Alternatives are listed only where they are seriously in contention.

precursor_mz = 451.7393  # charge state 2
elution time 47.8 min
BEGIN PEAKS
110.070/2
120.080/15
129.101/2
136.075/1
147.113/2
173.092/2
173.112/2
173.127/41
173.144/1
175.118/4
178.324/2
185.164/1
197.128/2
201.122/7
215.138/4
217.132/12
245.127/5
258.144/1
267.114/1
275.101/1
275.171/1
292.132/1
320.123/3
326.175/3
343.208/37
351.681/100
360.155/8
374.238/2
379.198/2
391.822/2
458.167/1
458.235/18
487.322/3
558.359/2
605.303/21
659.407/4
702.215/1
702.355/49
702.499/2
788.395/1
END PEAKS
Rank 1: SIPFDPAR 0.99
Modifications: none | Error: -1.9 ppm | Cleavages seen: 5 of 7 | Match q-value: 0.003 | Protein match: Putative Phosphoadenylyl-sulfate reductase Thioredoxin (FGENESH: predicted gene_17.186, A0A0K3CRW2) | Taxon: Rhodotorula toruloides | Neutral mass: 901.464 Da | Peptide ends: one end was not made by the enzyme | Residues whose order the peaks leave open: S1-I2, P6-A7
Peak identities: 120.080 -> immonium F, 173.127 -> a2, 175.118 -> y1, 201.122 -> b2, 217.132 -> int(PF-28), 245.127 -> int(PF), 343.208 -> y3, 351.681 -> y6^2+, 360.155 -> int(PFD), 458.235 -> y4, 605.303 -> y5, 702.355 -> y6

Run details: Species in the dataset: Yarrowia lipolytica and Rhodotorula toruloides. Digest: trypsin. Fragmentation type: HCD.